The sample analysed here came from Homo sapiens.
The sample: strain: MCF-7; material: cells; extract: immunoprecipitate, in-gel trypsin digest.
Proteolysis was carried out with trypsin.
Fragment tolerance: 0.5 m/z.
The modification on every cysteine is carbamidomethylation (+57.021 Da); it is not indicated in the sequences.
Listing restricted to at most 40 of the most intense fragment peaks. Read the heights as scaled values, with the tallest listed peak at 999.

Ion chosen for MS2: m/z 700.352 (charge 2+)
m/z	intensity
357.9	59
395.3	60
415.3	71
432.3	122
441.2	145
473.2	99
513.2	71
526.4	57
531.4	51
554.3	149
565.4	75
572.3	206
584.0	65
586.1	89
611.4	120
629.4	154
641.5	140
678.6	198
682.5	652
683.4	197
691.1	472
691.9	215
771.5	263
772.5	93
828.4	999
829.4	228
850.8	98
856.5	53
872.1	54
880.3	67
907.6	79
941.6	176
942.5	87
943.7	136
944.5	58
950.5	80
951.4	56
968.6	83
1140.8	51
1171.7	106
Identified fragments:
y(4): 432.3
y(5) +V: 531.4
y(7) +PE[Methyl]: 771.5
y(8) +G: 828.4
y(9) +L: 941.6
y(11) +DD: 1171.7
b(5): 572.3
b(6) +G: 629.4
b(9) +PE[Methyl]V: 968.6
b(11) +GD: 1140.8
b(4)-18: 441.2
b(5)-18: 554.3
b(6)-18: 611.4
b(9)-18: 950.5
precursor-18^2: 691.1
y(7) M+1: 772.5
y(8) M+1: 829.4
y(9) M+1: 942.5
b(9)-18 M+1: 951.4
Peptide call: EVDDLGPE[Methyl]VGDIK
How sure: 90%
Molecular formula: C60H98N14O24
Calculated mass: 1398.6878 Da
Cleavages seen: 7 of 12
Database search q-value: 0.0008
Protein: ATP-dependent RNA helicase DHX15 (DHX15, O43143)
Protein positions: 372-384
Species: Homo sapiens
Observed mass: 1398.689 Da
Order not shown by the fragments: E1-V2, P7-E8, G10-D11, I12-K13